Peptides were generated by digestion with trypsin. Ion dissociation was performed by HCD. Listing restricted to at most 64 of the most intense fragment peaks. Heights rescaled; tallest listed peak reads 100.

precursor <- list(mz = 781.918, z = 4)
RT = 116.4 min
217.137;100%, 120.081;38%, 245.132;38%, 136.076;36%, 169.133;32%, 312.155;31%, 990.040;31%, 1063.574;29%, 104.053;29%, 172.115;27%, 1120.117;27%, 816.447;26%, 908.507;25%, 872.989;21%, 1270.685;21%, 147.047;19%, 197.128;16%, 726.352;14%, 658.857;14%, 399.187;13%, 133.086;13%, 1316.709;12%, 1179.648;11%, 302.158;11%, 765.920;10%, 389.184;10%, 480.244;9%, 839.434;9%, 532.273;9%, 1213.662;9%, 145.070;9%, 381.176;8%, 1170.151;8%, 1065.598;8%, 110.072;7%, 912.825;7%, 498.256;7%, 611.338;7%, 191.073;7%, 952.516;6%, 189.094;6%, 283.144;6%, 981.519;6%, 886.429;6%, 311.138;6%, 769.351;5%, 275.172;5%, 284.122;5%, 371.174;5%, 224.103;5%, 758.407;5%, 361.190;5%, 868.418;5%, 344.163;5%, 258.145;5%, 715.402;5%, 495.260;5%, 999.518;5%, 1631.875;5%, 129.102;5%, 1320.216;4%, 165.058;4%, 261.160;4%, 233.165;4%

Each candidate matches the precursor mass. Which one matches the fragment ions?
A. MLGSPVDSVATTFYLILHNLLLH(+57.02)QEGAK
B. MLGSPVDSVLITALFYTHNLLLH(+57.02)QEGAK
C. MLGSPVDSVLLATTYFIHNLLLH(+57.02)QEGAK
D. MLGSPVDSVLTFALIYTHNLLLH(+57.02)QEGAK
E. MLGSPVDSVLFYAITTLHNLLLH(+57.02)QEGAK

It is E, MLGSPVDSVLFYAITTLHNLLLH(+57.02)QEGAK.

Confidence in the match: 0.90
Assignments: 104.05 (M immonium), 110.07 (H immonium), 120.08 (F immonium), 129.10 (y_1-H2O), 136.08 (Y immonium), 169.13 (internal PV-CO), 197.13 (internal PV), 217.14 (a_2), 233.17 (internal LF-CO), 245.13 (b_2), 258.15 (y_3-NH3), 261.16 (internal LF), 275.17 (y_3), 283.14 (internal FY-CO), 302.16 (b_3), 311.14 (internal FY), 312.16 (internal PVD), 361.19 (a_4), 371.17 (b_4-H2O), 389.18 (b_4), 399.19 (internal SPVD), 495.26 (internal LFYA), 498.26 (internal PVDSV), 532.27 (y_5), 611.34 (internal PVDSVL), 658.86 (y_11++), 715.40 (y_12++), 726.35 (y_6), 765.92 (y_13++), 769.35 (b_8-H2O), 816.45 (y_14++), 839.43 (y_7), 868.42 (b_9-H2O), 872.99 (y_15++), 886.43 (b_9), 908.51 (y_16++), 912.83 (y_24+++), 952.52 (y_8), 990.04 (y_17++), 999.52 (b_10), 1063.57 (y_18++), 1065.60 (y_9), 1120.12 (y_19++), 1179.65 (y_10), 1270.69 (y_22++), 1316.71 (y_11), 1320.22 (y_23++), 1631.88 (y_14)